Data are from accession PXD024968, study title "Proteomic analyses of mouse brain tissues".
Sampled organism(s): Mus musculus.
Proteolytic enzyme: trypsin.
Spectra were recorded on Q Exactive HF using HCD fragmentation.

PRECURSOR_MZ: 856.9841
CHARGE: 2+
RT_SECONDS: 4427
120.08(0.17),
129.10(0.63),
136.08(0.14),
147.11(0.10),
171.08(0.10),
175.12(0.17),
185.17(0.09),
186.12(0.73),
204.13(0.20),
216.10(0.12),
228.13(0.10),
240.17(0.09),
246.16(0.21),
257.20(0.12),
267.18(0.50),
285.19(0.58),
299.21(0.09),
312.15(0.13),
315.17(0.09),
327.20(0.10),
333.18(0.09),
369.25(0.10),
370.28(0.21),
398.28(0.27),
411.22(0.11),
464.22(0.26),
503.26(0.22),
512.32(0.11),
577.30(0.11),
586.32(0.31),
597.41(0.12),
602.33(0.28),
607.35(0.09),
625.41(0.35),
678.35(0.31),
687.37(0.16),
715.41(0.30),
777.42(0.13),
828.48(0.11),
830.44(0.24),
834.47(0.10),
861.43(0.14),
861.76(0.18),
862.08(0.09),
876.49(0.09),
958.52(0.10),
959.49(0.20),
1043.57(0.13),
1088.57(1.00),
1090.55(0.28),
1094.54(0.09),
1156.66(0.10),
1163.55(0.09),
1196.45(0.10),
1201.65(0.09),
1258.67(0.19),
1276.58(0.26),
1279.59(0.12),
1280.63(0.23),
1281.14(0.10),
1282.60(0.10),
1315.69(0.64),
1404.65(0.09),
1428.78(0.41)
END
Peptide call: GKVIGGLPDVVTIMEGK
Estimated confidence: secure, 99%
Precursor error: -0.3 ppm | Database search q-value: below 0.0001 | Source protein: Myomesin 2 (Myom2, Q14BI5) | Location: 1344-1360 | Protein's organism: Mus musculus | Observed mass: 1711.954 Da
Peaks accounted for: 129.10 (y1-18), 147.11 (y1), 186.12 (b2), 204.13 (y2), 228.13 (int(IGG)), 257.20 (a3), 267.18 (b3-18), 285.19 (b3), 312.15 (int(PDV)), 315.17 (y3-18), 327.20 (int(VIGG)), 333.18 (y3), 370.28 (a4), 398.28 (b4), 411.22 (int(PDVV)), 464.22 (y4), 512.32 (b6), 577.30 (y5), 597.41 (a7), 625.41 (b7), 678.35 (y6), 777.42 (y7), 876.49 (y8), 1088.57 (y10), 1201.65 (y11), 1258.67 (y12), 1315.69 (y13), 1428.78 (y14)